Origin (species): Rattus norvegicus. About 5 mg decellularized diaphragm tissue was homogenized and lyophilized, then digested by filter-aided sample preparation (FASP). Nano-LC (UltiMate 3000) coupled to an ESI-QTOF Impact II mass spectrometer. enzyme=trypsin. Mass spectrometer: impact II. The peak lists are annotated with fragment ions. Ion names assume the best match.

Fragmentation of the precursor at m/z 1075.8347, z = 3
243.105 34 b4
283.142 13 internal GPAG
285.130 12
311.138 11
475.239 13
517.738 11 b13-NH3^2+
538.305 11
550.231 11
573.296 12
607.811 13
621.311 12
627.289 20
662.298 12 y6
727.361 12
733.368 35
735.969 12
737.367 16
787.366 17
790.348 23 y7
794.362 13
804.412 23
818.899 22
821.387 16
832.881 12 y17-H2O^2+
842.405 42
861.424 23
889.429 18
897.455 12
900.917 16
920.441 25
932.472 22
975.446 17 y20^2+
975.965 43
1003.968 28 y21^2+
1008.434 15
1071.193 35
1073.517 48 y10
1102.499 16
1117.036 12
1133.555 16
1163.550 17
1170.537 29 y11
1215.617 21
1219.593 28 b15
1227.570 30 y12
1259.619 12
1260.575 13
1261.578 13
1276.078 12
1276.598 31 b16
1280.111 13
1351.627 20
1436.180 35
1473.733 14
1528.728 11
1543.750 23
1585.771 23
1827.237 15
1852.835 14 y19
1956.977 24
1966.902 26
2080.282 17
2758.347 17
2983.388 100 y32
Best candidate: GGAGP(+15.99)P(+15.99)GPEGGKGPAGPP(+15.99)GPP(+15.99)GTSGPP(+15.99)GLQGMP(+15.99)GER 0.30; else another sequence or form 0.70
Neutral mass: 3224.482 Da